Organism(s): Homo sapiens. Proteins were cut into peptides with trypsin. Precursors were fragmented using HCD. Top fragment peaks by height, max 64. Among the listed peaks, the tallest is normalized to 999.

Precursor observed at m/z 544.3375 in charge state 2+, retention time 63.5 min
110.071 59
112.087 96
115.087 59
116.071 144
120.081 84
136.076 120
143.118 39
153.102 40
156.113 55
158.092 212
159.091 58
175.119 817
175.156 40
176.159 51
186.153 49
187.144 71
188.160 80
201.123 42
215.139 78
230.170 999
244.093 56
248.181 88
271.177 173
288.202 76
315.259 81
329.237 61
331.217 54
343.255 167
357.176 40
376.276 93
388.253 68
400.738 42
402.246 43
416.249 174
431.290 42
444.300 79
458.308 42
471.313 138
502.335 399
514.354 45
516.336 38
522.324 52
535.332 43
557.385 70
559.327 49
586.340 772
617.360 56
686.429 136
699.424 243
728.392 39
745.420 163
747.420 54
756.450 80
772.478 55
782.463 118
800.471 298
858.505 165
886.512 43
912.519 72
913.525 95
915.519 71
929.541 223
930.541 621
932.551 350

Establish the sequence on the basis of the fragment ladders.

A neutral mass of 1086.660 Da follows from the precursor at m/z 544.3375 with charge 2+.

y series read C-terminus first; origin at water plus a proton (19.018):
y1 175.119: +156.101 = R
y2 288.202: +113.083 = L/I
y4 502.335: +214.133 = a gap, perhaps L/I + T
y5 617.360: +115.025 = D
y6 745.420: +128.060 = Q
Difference between MH+ and the last y ion: 342.25 = L/I with the terminal +229.16

b ions: N-terminus first, starting mass one proton (1.007):
b1 343.255: +342.248 = L/I with the terminal +229.16
b2 471.313: +128.058 = Q
b3 586.340: +115.027 = D
b4 699.424: +113.084 = L/I
b5 800.471: +101.047 = T
From: last b ion; to: whole peptide (MH+ - H2O); difference: 269.19 = a gap, perhaps L/I + R

The matching sequence is [TMT6plex]-LQDLTLR, which has a calculated mass of 1086.660 Da. The ladders do not distinguish L from I.

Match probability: 99%
Ions assigned:
175.12	y1
288.20	y2
502.34	y4
617.36	y5
745.42	y6
343.26	b1
471.31	b2
586.34	b3
699.42	b4
800.47	b5
158.09	y1-NH3
271.18	y2-NH3
728.39	y6-NH3
782.46	b5-H2O
315.26	a1
772.48	a5
535.33	precursor-H2O²⁺
187.14	int(LT-CO)
215.14	int(LT)
244.09	int(QD)
357.18	int(QDL)
112.09	imm(R-NH3)
230.17	tag ion